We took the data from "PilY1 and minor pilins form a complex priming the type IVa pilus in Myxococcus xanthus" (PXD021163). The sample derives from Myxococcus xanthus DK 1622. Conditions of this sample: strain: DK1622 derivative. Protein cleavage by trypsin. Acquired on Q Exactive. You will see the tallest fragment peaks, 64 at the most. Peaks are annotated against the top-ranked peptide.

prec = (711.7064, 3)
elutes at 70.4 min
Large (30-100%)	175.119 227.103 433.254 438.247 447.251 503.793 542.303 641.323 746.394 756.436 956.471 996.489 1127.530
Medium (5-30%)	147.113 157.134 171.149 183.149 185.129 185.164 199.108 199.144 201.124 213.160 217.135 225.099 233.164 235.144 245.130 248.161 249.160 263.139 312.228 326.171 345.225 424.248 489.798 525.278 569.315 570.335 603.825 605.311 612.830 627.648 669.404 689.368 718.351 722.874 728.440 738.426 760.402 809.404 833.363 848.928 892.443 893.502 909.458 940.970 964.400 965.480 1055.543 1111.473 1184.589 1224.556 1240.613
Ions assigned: 175.119 y(1) +R, 542.303 y(5), 689.368 y(6) +F, 746.394 y(7) +G, 909.458 y(8) +Y, 996.489 y(9) +S, 1127.530 y(10) +M, 1240.613 y(11) +L, 570.335 b(6), 669.404 b(7) +V, 756.436 b(8) +S, 893.502 b(9) +H, 447.251 b(9)^2, 503.793 b(10)^2 +L, 569.315 b(11)^2 +M, 612.830 b(12)^2 +S, 722.874 b(14)^2 +YG, 525.278 y(5)-NH3, 738.426 b(8)-H2O, 438.247 b(9)-H2O^2, 603.825 b(12)-H2O^2, 728.440 a(8), 201.124 LS internal, 217.135 LM-CO internal, 225.099 SH internal, 245.130 LM internal
Best match: RLSAAAVSHLMSYGFPGNVR (confidence 99%)
Explained intensity: 58%
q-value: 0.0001
Precursor neutral mass: 2132.097 Da